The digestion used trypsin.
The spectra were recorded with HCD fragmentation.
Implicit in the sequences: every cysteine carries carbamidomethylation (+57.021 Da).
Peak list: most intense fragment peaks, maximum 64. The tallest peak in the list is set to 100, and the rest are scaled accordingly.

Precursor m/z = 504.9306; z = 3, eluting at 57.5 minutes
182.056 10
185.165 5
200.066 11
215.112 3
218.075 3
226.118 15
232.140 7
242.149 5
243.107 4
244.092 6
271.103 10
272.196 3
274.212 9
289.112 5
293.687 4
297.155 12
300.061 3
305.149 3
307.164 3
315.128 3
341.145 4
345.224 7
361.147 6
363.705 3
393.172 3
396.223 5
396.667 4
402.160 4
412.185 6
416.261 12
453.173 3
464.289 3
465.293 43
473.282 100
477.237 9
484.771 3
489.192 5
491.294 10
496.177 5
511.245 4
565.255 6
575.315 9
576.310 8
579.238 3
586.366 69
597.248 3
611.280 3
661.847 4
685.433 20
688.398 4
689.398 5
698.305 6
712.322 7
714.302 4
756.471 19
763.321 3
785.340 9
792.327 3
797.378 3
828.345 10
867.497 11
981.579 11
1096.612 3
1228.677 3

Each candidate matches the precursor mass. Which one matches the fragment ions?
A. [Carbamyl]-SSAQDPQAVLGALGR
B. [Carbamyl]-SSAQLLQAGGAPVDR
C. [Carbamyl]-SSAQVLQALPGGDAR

Chosen: A ([Carbamyl]-SSAQDPQAVLGALGR).

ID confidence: 0.99
Annotation:
m/z 200.066: b(2)-H2O
m/z 215.112: y(2)-NH3
m/z 218.075: b(2)
m/z 226.118: internal-PQ
m/z 232.140: y(2)
m/z 242.149: internal-LGA
m/z 244.092: internal-QD
m/z 271.103: b(3)-H2O
m/z 289.112: b(3)
m/z 293.687: y(6)²⁺
m/z 297.155: internal-PQA
m/z 315.128: internal-AQD
m/z 341.145: internal-QDP
m/z 345.224: y(3)
m/z 396.223: internal-PQAV
m/z 402.160: internal-SAQD
m/z 412.185: internal-AQDP
m/z 416.261: y(4)
m/z 473.282: y(5)
m/z 491.294: y(10)²⁺
m/z 586.366: y(6)
m/z 685.433: y(7)
m/z 756.471: y(8)
m/z 828.345: b(8)
m/z 867.497: y(9)-NH3
m/z 981.579: y(10)
m/z 1096.612: y(11)